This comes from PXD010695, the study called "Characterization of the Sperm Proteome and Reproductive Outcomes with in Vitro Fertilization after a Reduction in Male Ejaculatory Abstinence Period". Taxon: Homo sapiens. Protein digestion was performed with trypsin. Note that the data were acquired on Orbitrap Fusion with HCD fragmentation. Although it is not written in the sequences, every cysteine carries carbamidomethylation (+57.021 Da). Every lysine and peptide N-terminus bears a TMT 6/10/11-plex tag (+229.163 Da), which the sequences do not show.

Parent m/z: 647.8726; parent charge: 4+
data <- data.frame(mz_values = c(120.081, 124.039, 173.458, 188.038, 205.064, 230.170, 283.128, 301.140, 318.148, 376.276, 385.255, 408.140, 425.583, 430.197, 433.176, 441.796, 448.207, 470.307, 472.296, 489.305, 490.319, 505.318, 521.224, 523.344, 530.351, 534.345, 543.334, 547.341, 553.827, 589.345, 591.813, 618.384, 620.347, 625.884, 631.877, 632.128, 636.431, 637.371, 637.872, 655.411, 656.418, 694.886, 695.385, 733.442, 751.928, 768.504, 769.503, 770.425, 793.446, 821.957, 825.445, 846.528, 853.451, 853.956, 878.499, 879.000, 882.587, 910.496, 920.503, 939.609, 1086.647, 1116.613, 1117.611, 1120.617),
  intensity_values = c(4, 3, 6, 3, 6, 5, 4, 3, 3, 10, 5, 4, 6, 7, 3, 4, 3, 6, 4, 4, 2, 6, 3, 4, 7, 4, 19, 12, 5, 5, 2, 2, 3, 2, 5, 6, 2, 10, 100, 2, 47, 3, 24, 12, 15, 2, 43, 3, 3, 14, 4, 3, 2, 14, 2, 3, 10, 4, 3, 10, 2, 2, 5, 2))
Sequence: ELAILLGM(+15.99)LDPAEKDEK
Estimated confidence: 90%
Modified residues: oxidation on M8
Theoretical neutral mass: 2587.4751 Da
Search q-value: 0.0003
Organism: Homo sapiens
Observed mass: 2587.461 Da
Residues the ladder does not order: E1-L2
Fragment matches: 376.276 y1, 505.318 y2, 620.347 y3, 489.305 y4++, 553.827 y5++, 589.345 y6++, 637.872 y7++, 425.583 y7+++, 695.385 y8++, 751.928 y9++, 825.445 y10++, 853.956 y11++, 910.496 y12++, 472.296 b2, 543.334 b3, 656.418 b4, 769.503 b5, 882.587 b6, 939.609 b7, 1086.647 b8, 793.446 y10-CH4SO++, 821.957 y11-CH4SO++, 878.499 y12-CH4SO++, 631.877 precursor-CH4SO++++, 205.064 int GM(+15.99), 318.148 int LGM(+15.99), 433.176 int GM(+15.99)LD, 770.425 int PAEKD, 230.170 whole tag, 632.128 precursor-CH4SO++++ M+1, 879.000 y12-CH4SO++ M+1